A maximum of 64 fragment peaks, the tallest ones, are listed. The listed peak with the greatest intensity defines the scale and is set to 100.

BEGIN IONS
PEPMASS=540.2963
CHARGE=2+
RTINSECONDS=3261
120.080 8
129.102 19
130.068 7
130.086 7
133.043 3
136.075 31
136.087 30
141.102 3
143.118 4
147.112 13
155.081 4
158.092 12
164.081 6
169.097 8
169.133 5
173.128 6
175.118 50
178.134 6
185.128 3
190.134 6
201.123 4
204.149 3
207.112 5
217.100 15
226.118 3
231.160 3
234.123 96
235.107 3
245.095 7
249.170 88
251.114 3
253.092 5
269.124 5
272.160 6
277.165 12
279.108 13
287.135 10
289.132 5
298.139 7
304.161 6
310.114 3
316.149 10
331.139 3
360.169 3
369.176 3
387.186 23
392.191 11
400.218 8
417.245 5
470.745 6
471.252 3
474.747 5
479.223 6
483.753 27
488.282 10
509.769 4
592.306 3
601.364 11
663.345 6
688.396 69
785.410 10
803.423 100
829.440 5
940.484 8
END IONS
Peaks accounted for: 158.092 [y1-NH3], 173.128 [int SL-CO], 175.118 [y1], 185.128 [int LA], 201.123 [int SL], 249.170 [a2], 253.092 [int HD], 272.160 [int SLA], 277.165 [b2], 287.135 [y2-NH3], 298.139 [int DSL-H2O], 304.161 [y2], 316.149 [int DSL], 387.186 [int DSLA], 392.191 [b3], 400.218 [y3-NH3], 417.245 [y3], 470.745 [y8^2], 471.252 [y4-NH3], 479.223 [b4], 488.282 [y4], 592.306 [b5], 601.364 [y5], 663.345 [b6], 688.396 [y6], 785.410 [y7-H2O], 803.423 [y7], 940.484 [y8]
Top candidate: [Delta:H(2)C(2)]-LHDSLAIER [0.90]
PTMs: an acetaldehyde adduct on the N-terminus | Bonds covered: 8 of 8 | Source protein: Signal peptidase complex subunit 2 (SPCS2, Q15005) | Species: Homo sapiens | Observed mass: 1078.578 Da | Residues whose order the peaks leave open: none

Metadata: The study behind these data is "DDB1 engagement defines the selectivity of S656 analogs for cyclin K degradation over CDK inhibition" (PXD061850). Taxonomy: Homo sapiens. Proteolysis was carried out with trypsin. Recorded with HCD fragmentation (instrument: Q Exactive HF).